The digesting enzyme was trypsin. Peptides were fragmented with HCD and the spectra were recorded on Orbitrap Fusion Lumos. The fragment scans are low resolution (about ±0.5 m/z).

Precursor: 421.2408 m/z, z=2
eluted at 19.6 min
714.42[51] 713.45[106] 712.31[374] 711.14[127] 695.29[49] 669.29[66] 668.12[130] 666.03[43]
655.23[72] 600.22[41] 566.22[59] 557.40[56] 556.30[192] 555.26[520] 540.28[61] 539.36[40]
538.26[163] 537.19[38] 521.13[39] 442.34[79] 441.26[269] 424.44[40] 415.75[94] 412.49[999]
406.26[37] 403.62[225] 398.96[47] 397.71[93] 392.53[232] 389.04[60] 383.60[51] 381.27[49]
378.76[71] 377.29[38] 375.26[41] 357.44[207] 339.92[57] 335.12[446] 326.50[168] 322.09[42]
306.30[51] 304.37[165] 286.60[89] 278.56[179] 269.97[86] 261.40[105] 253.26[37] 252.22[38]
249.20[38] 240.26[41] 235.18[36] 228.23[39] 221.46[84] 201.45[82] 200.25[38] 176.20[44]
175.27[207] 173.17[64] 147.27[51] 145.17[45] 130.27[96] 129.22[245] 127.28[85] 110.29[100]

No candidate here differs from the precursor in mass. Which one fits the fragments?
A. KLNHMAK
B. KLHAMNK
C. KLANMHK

KLHAMNK (B).

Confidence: 95%
Assigned peaks:
110.29,immonium H
129.22,y1-H2O
147.27,y1
261.40,y2
357.44,y6(2+)
392.53,y3
412.49,p-H2O(2+)